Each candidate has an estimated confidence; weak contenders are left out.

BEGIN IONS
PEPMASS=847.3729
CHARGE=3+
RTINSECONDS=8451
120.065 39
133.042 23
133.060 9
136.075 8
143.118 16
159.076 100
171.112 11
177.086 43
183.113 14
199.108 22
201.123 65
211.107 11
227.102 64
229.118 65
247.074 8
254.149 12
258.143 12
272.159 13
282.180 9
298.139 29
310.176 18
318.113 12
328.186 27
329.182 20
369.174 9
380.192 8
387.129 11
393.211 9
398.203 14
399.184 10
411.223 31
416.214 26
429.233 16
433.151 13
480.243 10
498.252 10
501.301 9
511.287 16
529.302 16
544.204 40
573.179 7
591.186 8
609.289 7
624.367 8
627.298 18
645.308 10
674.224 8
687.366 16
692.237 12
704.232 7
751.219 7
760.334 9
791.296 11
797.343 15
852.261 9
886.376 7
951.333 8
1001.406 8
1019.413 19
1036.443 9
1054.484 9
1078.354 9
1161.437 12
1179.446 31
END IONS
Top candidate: EVVTSEDGSDC(+57.02)PEAMDLGTLSGIGT
Match confidence: 90%
Calculated mass: 2539.0942 Da
Precursor error: +1.1 ppm
Intensity explained: 76%
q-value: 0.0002
Protein: Fibrinogen alpha chain (FGA, P02671)
Location: 481-505
Measured neutral mass: 2539.097 Da
Order not shown by the fragments: E1-V2, S5-E6, G8-D10, P12-I23
Explained peaks:
y1+: 120.065
y2+: 177.086
b2+: 229.118
b3+: 328.186
b4+: 429.233
b6+: 645.308
b7+: 760.334
b10+: 1019.413
b11+: 1179.446
y2-H2O+: 159.076
y3-H2O+: 272.159
y4-H2O+: 329.182
y5-H2O+: 416.214
y6-H2O+: 529.302
y8-H2O+: 687.366
b2-H2O+: 211.107
b3-H2O+: 310.176
b4-H2O+: 411.223
b5-H2O+: 498.252
b6-H2O+: 627.298
b9-H2O+: 886.376
b10-H2O+: 1001.406
b11-H2O+: 1161.437
a2+: 201.123
internal LG-CO: 143.118
internal LG: 171.112
internal PE-CO: 199.108
internal PE: 227.102
internal MD: 247.074
internal LSG: 258.143
internal PEA: 298.139
internal AMD: 318.113
internal C(+57.02)PE: 387.129
internal PEAMD: 544.204
imm C(cam): 133.042

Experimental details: This sample is of Homo sapiens origin. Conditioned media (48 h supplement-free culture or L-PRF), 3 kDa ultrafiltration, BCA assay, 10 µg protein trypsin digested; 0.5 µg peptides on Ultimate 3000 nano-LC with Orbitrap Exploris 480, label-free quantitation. Sample conditions: material: L-PRF conditioned medium; extract: conditioned medium, 3 kDa ultrafiltration. Digest: trypsin. Fragmented using HCD.